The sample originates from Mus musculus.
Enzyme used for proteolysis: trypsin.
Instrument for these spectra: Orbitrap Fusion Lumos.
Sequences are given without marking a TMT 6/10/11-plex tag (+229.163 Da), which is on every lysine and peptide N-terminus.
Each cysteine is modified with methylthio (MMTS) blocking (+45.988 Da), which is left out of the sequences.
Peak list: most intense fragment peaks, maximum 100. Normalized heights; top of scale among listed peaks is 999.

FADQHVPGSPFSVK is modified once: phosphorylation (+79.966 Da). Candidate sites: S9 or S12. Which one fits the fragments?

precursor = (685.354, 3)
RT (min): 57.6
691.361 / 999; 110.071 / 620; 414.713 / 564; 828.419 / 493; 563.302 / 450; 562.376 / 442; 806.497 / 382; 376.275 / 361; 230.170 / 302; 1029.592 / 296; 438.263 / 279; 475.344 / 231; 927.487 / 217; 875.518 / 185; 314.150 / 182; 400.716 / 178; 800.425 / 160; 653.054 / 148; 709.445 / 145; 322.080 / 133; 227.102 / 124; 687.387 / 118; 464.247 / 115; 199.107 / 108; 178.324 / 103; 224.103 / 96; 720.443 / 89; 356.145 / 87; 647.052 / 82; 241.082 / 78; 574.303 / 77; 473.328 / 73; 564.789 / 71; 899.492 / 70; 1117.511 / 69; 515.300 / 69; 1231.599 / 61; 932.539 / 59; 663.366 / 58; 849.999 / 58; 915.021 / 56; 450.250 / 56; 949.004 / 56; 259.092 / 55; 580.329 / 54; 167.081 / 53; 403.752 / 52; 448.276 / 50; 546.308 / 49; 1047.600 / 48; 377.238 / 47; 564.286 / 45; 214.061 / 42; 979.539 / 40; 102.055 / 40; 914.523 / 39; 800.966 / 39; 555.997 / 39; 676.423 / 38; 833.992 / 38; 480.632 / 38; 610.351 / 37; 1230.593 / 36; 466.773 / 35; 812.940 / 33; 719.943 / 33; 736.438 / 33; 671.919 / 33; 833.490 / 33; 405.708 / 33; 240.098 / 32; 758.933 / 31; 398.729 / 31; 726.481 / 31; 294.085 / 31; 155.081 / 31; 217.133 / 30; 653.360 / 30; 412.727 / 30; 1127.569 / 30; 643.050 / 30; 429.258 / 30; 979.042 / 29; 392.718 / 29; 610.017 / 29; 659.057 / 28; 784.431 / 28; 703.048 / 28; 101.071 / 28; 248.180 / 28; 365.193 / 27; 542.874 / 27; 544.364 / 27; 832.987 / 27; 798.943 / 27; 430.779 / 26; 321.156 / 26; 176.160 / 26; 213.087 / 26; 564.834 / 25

S9 is the site: FADQHVPGS[+79.9663]PFSVK. The site that agrees with y3 at 562.376, y4 at 709.445 and y5 at 806.497 is S9 and not S12.

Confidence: firm, 99%
Peaks accounted for: 101.071 immonium Q, 110.071 immonium H, 155.081 internal PG, 230.170 cleaved tag, 322.080 internal PGS[+79.9663], 365.193 internal QHV, 376.275 y1, 377.238 b1, 403.752 y5++, 405.708 b5-H2O++, 414.713 b5++, 438.263 y6-H3PO4++, 448.276 b2, 464.247 b6++, 466.773 y7-H3PO4++, 475.344 y2, 515.300 y8-H3PO4++, 544.364 y3-H2O, 562.376 y3, 563.302 b3, 564.286 y8++, 564.834 y9-H3PO4++, 663.366 a4, 691.361 b4, 709.445 y4, 800.425 a5, 806.497 y5, 828.419 b5, 875.518 y6-H3PO4, 899.492 a6, 927.487 b6, 932.539 y7-H3PO4, 1029.592 y8-H3PO4, 1127.569 y8